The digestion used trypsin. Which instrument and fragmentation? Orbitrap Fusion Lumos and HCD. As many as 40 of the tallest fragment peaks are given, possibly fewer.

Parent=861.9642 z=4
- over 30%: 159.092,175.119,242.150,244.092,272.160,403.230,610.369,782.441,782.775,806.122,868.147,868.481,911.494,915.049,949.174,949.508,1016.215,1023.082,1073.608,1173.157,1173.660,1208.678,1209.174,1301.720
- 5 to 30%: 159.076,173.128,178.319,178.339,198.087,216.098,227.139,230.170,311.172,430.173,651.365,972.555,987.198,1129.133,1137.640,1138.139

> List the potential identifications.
{"SALQSINEWAAQTTDGK[TMT6plex]LPEVTK[TMT6plex]DVER": "99%"}

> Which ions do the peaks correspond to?
b2	159.076
W immonium	159.092
y1	175.119
internal-QS-H2O	198.087
internal-QS	216.098
intact tag	230.170
internal-LQ	242.150
internal-NE	244.092
b3	272.160
y3	403.230
internal-NEW	430.173
y12^3+	610.369
y9^2+	651.365
y17^3+	782.441
y17^3+ iso1	782.775
y18^3+	806.122
y19^3+	868.147
y19^3+ iso1	868.481
y12^2+	915.049
y21^3+	949.174
y21^3+ iso1	949.508
y13^2+	972.555
y14^2+	1023.082
y15^2+	1073.608
y16-NH3^2+	1129.133
y16^2+	1137.640
y16^2+ iso1	1138.139
y17^2+	1173.157
y17^2+ iso1	1173.660
y18^2+	1208.678
y18^2+ iso1	1209.174
y9	1301.720